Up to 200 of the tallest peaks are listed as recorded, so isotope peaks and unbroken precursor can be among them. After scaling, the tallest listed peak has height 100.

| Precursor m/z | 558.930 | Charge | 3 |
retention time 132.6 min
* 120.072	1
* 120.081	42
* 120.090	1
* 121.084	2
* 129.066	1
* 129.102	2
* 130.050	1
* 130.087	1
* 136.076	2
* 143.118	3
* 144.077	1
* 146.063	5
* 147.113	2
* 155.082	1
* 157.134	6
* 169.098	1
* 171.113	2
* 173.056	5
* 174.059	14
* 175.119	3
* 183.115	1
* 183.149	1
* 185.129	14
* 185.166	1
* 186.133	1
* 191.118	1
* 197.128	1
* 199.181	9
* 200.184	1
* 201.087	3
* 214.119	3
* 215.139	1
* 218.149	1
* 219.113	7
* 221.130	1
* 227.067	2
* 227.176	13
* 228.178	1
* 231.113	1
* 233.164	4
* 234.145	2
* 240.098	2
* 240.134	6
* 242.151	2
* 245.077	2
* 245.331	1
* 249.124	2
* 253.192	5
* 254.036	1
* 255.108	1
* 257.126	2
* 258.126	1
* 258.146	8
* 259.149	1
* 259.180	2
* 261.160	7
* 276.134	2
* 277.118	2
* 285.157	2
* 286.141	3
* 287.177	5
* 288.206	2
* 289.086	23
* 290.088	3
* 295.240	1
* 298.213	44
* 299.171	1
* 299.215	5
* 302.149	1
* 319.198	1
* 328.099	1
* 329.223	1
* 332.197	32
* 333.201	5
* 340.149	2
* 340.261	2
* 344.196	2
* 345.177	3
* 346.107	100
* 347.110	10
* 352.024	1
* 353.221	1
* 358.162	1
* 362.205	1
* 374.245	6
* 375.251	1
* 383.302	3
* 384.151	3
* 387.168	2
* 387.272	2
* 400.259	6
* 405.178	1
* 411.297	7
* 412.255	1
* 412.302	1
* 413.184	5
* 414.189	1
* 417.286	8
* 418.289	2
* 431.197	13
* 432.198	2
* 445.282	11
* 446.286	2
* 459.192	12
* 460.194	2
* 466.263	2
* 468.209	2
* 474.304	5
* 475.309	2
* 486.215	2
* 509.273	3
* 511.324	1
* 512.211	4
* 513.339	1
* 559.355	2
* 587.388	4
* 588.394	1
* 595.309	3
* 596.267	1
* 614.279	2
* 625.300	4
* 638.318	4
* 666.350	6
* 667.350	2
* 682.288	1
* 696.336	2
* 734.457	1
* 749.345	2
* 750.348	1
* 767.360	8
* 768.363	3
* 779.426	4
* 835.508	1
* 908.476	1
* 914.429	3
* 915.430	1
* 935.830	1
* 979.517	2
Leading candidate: EDIQQFFEEFQSK [0.99]
Chemical formula: C76H107N17O26 | Matched intensity: 15% | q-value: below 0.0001
Fragment annotation: 120.081: Imm-F, 121.084: Imm-F 13C, 129.102: y(1)-H2O, 130.087: y(1)-NH3, 147.113: y(1), 227.067: b(2)-H2O, 234.145: y(2), 245.077: b(2), 340.149: b(3)-H2O, 344.196: y(3)-H2O, 345.177: y(3)-NH3, 358.162: b(3), 362.205: y(3), 468.209: b(4)-H2O, 486.215: b(4), 509.273: y(4), 596.267: b(5)-H2O, 614.279: b(5), 638.318: y(5), 749.345: y(6)-H2O, 750.348: y(6)-H2O 13C, 767.360: y(6), 768.363: y(6) 13C, 914.429: y(7), 915.430: y(7) 13C

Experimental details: Species: Mus musculus. Digestion of the proteins employed trypsin. MS2 spectra: HCD, acquired on Q Exactive Plus.